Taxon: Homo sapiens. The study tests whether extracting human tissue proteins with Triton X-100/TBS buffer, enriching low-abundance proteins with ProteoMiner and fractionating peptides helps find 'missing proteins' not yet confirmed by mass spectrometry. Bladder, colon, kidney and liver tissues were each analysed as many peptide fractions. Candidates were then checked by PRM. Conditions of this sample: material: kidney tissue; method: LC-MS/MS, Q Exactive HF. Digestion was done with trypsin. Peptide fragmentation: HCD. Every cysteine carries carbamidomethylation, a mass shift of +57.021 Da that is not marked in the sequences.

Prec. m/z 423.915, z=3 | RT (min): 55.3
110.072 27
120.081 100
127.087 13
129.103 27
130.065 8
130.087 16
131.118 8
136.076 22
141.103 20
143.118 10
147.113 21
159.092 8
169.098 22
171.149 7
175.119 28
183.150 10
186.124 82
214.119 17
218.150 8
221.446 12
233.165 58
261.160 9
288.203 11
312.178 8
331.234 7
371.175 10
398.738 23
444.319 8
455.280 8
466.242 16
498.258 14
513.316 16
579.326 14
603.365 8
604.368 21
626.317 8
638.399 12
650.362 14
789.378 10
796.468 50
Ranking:
1. NVFIGTGHLLAK (99%)
Chemical formula: C59H96N16O15 | Calculated mass: 1268.7241 Da | Source protein: Leucine-rich repeat serine/threonine-protein kinase 2 (LRRK2, Q5S007) | Position in protein: 618-629 | Precursor neutral mass: 1268.723 Da | Residues whose order the peaks leave open: N1-V2, G5-T6, G7-H8
Matched peaks: [(110.07, "imm. H"), (120.08, "imm. F"), (129.10, "y1-H2O"), (130.09, "y1-NH3"), (147.11, "y1"), (186.12, "a2"), (214.12, "b2"), (218.15, "y2"), (233.17, "internal-FI-CO"), (261.16, "internal-FI"), (331.23, "y3"), (398.74, "y8 2+"), (444.32, "y4"), (455.28, "y9 2+"), (638.40, "y6"), (796.47, "y8")]
Probable co-eluting peptide: CPLLYQWHR [z=3] - y1 175.12, y2 312.18, b3 371.18, y3 498.26, y4 626.32, y5 789.38